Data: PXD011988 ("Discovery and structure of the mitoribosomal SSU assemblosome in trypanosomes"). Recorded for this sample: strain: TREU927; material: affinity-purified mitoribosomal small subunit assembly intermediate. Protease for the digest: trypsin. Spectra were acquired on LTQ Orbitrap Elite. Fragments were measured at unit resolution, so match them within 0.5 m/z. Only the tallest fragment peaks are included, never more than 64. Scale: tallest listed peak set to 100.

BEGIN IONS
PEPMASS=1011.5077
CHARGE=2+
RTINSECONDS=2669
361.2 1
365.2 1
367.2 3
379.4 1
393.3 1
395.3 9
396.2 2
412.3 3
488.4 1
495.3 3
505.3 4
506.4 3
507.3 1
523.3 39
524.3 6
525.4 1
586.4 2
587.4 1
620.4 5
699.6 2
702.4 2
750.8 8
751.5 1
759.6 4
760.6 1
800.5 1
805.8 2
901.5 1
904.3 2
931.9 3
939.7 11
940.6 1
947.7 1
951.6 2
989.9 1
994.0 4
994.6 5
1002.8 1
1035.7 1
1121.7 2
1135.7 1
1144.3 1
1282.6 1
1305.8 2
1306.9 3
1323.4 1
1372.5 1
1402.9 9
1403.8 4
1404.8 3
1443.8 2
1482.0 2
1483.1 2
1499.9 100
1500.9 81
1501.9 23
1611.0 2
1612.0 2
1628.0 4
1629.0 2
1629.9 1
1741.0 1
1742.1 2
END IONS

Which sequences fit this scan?
SGHLQPPPSSSFTLTFYR, probability 99%

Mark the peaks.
{"a(4)+": 367.2, "b(4)+": 395.3, "b(4)+ 13C": 396.2, "a(5)+": 495.3, "b(5)-H2O+": 505.3, "b(5)+": 523.3, "b(5)+ 13C": 524.3, "b(6)+": 620.4, "y(13)++": 750.8, "y(16)++": 939.7, "b(13)-NH3+": 1306.9, "y(12)+": 1402.9, "y(12)+ 13C": 1403.8, "y(13)-H2O+": 1482.0, "y(13)+": 1499.9, "y(13)+ 13C": 1500.9, "y(14)+": 1628.0, "y(14)+ 13C": 1629.0}

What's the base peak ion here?
The m/z 1499.9 peak is y(13)+, meaning the last 13 residues (PPPSSSFTLTFYR), charge 1+.

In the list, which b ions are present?
b4, b5 and b6.

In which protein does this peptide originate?
DUF4460 domain-containing protein (Tb09.160.1280, Q38FQ8), residues 47 to 64.

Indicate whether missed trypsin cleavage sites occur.
No missed cleavages.